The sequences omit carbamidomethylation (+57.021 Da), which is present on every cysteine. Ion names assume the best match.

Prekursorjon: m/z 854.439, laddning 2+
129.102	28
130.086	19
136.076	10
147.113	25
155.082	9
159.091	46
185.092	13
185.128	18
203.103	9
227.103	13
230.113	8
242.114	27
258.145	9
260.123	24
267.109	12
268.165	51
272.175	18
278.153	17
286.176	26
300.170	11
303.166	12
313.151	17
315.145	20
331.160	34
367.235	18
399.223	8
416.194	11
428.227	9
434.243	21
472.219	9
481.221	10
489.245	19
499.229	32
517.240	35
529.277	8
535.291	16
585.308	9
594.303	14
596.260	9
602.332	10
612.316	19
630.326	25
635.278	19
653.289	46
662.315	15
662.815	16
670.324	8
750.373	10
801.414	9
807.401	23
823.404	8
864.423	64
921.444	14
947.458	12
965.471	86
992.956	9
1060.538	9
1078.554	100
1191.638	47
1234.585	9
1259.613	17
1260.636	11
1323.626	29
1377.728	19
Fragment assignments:
| m/z | ion |
|---|---|
| 147.113 | y1 +K |
| 278.153 | y2 +M |
| 434.243 | y4 +GV |
| 535.291 | y5 +T |
| 807.401 | y8 +GTN |
| 864.423 | y9 +G |
| 965.471 | y10 +T |
| 1078.554 | y11 +I |
| 1191.638 | y12 +I |
| 1377.728 | y13 +W |
| 203.103 | b2 +TT |
| 260.123 | b3 +G |
| 331.160 | b4 +A |
| 517.240 | b5 +W |
| 630.326 | b6 +I |
| 129.102 | y1-H2O |
| 130.086 | y1-NH3 |
| 947.458 | y10-H2O |
| 1060.538 | y11-H2O |
| 185.092 | b2-H2O |
| 242.114 | b3-H2O |
| 313.151 | b4-H2O |
| 499.229 | b5-H2O |
| 612.316 | b6-H2O |
| 303.166 | a4 |
| 489.245 | a5 |
| 602.332 | a6 |
| 230.113 | TGA internal |
| 258.145 | TGV internal |
| 272.175 | WI-CO internal |
| 300.170 | WI internal |
| 315.145 | GAW internal |
| 416.194 | TGAW internal |
| 428.227 | GAWI internal |
| 159.091 | imm. W |
Candidate: TTGAWIITGGTNTGVMK (very high, 99%)
Formula: C74H122N20O24S; Cleavages seen: 12 of 16; Organism: Nematostella vectensis; Neutral mass: 1706.863 Da; Order taken from the database: G10-N12, G14-V15

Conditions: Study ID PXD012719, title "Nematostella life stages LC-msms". The biological source of the sample is Nematostella vectensis. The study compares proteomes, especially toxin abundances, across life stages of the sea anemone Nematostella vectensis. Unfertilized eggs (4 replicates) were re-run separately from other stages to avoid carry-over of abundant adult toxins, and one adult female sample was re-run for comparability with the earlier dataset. Digestion was done with trypsin. Acquisition: HCD on Q Exactive.